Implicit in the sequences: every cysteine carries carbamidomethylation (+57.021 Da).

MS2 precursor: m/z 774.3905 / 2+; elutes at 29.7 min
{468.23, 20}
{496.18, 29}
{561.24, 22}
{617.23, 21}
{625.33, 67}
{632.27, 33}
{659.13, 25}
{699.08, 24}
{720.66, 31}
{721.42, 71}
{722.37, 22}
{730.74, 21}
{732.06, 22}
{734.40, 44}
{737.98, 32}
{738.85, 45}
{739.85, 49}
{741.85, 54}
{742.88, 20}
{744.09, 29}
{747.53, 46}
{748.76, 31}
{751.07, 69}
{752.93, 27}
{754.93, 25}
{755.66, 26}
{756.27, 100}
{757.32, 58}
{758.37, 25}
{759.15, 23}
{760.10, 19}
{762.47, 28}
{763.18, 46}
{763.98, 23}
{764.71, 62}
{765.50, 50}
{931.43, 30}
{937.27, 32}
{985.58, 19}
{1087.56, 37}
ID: M[Oxidation]AEIGVGEIATVEGR
Confidence: fairly confident, 90%
Elemental formula: C64H110N18O24S; Calculated monoisotopic mass: 1546.7661 Da; Error: +0.2 ppm; Share of listed intensity explained: 10%; Bonds covered: 4 of 14; Residues the ladder does not order: M1-I4, G5-V6, G7-I9, T11-R15
What each peak is: 561.24: y5, 632.27: y6, 931.43: y9, 1087.56: y11, 617.23: b6

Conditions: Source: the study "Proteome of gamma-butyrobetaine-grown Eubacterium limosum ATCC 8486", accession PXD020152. Sample: Eubacterium limosum. Conditions of this sample: strain: ATCC 8486; genome: CP019962.1; material: cells; treatment: gamma-butyrobetaine as growth substrate; dose: 50 mM; medium: defined anaerobic low salt medium. The digesting enzyme was trypsin. Data acquired on Orbitrap Fusion. The fragment scans are low resolution (about ±0.5 m/z).